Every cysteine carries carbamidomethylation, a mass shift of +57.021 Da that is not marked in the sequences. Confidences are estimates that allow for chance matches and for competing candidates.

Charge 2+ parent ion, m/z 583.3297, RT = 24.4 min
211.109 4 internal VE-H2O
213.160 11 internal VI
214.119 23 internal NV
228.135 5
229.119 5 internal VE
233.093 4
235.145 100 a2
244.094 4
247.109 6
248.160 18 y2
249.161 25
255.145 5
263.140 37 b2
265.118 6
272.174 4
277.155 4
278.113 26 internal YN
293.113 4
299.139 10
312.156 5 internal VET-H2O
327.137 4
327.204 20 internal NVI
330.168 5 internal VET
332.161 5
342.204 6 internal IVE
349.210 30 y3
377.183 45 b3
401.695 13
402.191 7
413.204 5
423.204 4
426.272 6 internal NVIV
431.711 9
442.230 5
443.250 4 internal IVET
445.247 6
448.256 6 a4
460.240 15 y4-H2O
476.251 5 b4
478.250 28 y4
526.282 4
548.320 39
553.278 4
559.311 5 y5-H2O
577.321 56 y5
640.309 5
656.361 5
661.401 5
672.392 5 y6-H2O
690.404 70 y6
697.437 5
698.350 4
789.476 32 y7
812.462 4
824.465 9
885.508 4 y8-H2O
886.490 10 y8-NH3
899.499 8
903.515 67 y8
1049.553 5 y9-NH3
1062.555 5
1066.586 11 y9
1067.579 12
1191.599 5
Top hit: VYNVIVETTK [0.99]
Calculated mass: 1164.6390 Da; Mass error: +5.0 ppm; Matched intensity: 73%; Backbone bonds with an ion: 8 of 9; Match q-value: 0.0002; Organism: Galleria mellonella; Neutral mass: 1164.645 Da; Order not shown by the fragments: T9-K10

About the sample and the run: Sample: Galleria mellonella. The sample: material: saliva; time: larva; medium: beeswax. The peptides come from proteins digested with trypsin. Measured on Q Exactive HF.